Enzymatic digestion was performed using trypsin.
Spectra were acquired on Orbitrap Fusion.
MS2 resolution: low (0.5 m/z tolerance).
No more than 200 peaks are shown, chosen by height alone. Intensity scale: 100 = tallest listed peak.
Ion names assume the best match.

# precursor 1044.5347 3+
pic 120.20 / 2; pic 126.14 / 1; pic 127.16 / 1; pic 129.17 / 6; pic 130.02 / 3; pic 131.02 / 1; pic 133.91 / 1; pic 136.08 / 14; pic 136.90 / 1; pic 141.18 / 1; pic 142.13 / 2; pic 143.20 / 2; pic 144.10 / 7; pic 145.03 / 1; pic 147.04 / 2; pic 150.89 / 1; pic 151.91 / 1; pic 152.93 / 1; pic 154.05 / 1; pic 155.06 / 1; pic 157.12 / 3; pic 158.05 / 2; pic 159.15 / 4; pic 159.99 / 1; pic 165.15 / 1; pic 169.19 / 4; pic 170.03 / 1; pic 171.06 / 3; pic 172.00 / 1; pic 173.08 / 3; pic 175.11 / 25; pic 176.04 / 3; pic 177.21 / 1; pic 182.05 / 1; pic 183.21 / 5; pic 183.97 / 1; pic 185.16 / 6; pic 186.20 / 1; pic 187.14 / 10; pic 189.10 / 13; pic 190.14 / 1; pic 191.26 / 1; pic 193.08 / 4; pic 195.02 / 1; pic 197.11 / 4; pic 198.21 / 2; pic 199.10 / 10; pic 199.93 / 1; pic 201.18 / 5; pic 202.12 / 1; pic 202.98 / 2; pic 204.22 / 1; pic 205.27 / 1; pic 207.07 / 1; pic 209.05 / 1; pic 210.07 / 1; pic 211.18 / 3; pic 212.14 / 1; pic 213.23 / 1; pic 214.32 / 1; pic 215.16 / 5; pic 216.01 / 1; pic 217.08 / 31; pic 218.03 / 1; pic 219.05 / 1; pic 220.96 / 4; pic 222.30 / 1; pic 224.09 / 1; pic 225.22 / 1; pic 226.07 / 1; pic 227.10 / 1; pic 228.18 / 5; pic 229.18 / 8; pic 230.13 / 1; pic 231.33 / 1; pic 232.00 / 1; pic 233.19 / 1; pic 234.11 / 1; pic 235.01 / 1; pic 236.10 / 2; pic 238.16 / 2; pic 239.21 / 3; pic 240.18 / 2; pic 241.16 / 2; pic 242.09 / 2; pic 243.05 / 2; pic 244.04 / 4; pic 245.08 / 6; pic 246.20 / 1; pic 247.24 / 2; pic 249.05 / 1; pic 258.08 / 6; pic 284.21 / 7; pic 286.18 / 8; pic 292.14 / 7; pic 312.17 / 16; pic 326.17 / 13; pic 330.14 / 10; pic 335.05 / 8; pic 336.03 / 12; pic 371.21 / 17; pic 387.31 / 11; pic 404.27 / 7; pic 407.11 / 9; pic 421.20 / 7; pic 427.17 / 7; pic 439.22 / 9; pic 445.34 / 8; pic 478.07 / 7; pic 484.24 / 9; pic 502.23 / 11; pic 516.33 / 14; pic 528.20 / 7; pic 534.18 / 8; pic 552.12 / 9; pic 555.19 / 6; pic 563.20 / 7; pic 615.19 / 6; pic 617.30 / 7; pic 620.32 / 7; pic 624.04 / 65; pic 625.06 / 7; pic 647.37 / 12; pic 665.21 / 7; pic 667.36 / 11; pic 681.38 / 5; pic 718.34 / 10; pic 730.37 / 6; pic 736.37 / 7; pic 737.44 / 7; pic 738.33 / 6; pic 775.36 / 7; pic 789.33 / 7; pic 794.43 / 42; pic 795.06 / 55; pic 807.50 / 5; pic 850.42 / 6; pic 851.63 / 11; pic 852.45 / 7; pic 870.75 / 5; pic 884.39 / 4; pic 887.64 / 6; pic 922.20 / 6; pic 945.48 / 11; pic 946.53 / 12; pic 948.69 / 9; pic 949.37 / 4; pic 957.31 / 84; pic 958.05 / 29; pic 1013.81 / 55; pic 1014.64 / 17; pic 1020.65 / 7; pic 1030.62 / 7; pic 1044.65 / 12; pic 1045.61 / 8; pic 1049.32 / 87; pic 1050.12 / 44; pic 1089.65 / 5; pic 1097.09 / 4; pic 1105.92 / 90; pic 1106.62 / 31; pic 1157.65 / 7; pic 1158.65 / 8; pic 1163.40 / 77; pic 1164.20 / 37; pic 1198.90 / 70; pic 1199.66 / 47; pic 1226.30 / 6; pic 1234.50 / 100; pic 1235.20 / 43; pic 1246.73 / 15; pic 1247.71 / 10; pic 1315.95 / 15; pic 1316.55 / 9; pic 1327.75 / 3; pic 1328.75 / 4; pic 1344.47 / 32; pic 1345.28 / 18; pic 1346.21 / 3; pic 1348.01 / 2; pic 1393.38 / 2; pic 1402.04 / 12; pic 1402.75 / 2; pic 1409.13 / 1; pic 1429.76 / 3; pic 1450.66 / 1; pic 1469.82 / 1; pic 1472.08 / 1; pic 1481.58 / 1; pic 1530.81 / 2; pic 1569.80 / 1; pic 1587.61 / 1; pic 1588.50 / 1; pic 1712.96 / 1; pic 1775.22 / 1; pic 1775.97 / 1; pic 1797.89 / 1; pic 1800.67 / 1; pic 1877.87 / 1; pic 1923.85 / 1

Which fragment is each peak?
- 175.11: y1
- 387.31: y3
- 516.33: y4
- 1030.62: y8
- 1246.73: y10
- 624.04: y10++
- 681.38: y11++
- 794.43: y13++
- 957.31: y16++
- 1013.81: y17++
- 1049.32: y18++
- 1105.92: y19++
- 1163.40: y20++
- 1198.90: y21++
- 1234.50: y22++
- 1315.95: y23++
- 1344.47: y24++
- 1402.04: y25++
- 217.08: b2
- 330.14: b3
- 445.34: b4
- 502.23: b5
- 665.21: b6
- 736.37: b7
- 807.50: b8
- 1106.62: b11
- 1316.55: b13
- 157.12: y1-H2O
- 199.10: b2-H2O
- 312.17: b3-H2O
- 427.17: b4-H2O
- 484.24: b5-H2O
- 647.37: b6-H2O
- 718.34: b7-H2O
- 789.33: b8-H2O
- 189.10: a2
- 136.08: immonium Y
- 1247.71: y10 M+1

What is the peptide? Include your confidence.
1. DTLDGYAADIALPLDLLDSEPFRNELVR (very high, 99%)

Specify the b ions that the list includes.
b2, b3, b4, b5, b6, b7, b8, b11 and b13.

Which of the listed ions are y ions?
y1, y3, y4, y8, y10, y11, y13, y16, y17, y18, y19, y20, y21, y22, y23, y24 and y25.

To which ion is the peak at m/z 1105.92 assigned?
Ion: y19++. m/z: 1105.92. Corresponds to the last 19 residues (IALPLDLLDSEPFRNELVR), charge 2+.

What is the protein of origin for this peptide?
Nuclease (MSMEI_0363, I7G300), residues 754 to 781.